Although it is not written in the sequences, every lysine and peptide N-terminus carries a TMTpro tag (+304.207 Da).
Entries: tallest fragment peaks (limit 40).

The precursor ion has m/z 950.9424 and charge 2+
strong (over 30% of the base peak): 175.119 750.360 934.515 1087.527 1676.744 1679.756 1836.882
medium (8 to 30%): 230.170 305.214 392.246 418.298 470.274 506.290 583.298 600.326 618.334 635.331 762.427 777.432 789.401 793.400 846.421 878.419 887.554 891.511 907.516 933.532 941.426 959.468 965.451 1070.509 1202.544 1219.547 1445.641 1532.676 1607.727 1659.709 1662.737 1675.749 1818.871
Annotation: y1 = 175.119 | whole tag = 305.214 | b1 = 392.246 | b2 = 506.290 | y4-H2O = 600.326 | y4 = 618.334 | b3 = 635.331 | b4 = 750.360 | y6 = 789.401 | b5 = 878.419 | y8-CH4SO = 959.468 | b6 = 965.451 | y9-CH4SO = 1087.527 | b9-CH4SO = 1219.547 | y12-CH4SO = 1445.641
Peptide: SNEDQSM(ox)GNW(ox)QIR (prob. 0.70); alternatively another sequence or form (prob. 0.30)
Neutral mass: 1899.870 Da

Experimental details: The sample derives from Mus musculus. Conditions of this sample: strain: C57BL/6J; genotype: wild type; mixed in run: ages 6, 15, 24 and 30 months. Digestion protease: trypsin. Spectra were acquired on Orbitrap Fusion Lumos.